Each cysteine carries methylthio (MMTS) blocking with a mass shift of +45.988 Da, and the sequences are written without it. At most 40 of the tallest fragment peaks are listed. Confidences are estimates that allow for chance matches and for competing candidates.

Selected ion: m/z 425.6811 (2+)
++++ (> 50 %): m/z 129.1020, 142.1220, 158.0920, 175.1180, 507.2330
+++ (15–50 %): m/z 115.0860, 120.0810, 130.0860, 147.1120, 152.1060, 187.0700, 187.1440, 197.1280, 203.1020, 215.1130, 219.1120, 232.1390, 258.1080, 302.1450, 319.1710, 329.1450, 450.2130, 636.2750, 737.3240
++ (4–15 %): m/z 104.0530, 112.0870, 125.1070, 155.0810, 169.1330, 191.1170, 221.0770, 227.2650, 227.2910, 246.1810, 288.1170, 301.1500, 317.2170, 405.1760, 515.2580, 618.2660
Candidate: VCSPNER, high
Mods: only the fixed ones
Mass error: +0.4 ppm
Source protein: Rab GTPase-activating protein 1 (RABGAP1, Q9Y3P9)
Protein positions: 432-438
Species: Homo sapiens
Order taken from the database: V1-S3, P4-E6
Peak assignments:
112.0870: immonium R-17
158.0920: y1-17
175.1180: y1
221.0770: a2
515.2580: y4

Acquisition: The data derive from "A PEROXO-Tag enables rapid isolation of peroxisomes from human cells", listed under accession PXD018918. Source organism: Homo sapiens. Experimental condition: strain: HEK293T; material: whole-cell lysate; extract: none (whole-cell digest); pool: Control-PEROXO and HA-PEROXO cells combined, high pH fractionated. Peptides were produced with trypsin as the protease. These spectra were measured on Q Exactive HF-X.